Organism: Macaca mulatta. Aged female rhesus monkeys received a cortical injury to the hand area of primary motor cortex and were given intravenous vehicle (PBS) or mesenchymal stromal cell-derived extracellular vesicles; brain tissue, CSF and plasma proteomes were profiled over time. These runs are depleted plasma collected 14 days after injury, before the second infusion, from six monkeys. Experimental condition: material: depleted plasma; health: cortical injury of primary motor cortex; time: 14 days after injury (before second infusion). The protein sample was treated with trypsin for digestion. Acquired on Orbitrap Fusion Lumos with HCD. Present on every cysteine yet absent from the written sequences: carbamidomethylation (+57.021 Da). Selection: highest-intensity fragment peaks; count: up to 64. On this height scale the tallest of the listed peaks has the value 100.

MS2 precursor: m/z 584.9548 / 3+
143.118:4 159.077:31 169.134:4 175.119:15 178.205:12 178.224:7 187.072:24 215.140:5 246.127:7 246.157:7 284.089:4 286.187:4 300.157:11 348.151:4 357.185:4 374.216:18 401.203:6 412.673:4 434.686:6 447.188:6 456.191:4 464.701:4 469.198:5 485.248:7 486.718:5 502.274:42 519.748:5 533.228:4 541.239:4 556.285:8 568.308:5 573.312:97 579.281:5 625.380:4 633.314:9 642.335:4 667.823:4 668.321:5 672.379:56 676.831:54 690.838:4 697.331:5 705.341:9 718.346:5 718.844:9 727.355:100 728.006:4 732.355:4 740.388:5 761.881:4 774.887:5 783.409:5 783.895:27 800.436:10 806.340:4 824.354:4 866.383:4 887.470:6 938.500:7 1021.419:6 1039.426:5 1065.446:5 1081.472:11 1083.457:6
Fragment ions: [(175.119, "y1"), (246.157, "y2"), (374.216, "y3"), (502.274, "y4"), (573.312, "y5"), (672.379, "y6"), (800.436, "y7"), (887.470, "y8"), (519.748, "y9^2"), (633.314, "y11^2"), (676.831, "y12^2"), (727.355, "y13^2"), (783.895, "y14^2"), (187.072, "b2"), (300.157, "b3"), (401.203, "b4"), (866.383, "b8"), (1081.472, "b10"), (357.185, "y3-NH3"), (485.248, "y4-NH3"), (556.285, "y5-NH3"), (783.409, "y7-NH3"), (667.823, "y12-H2O^2"), (668.321, "y12-NH3^2"), (718.346, "y13-H2O^2"), (718.844, "y13-NH3^2"), (774.887, "y14-H2O^2"), (159.077, "a2"), (579.281, "precursor-NH3^3"), (215.140, "int LT")]
ID: DALTSVQESQVAQQAR, carrying a sodium ion in place of a proton (+21.982 Da) at an undetermined site
Match confidence: probable
Observed mass: 1751.843 Da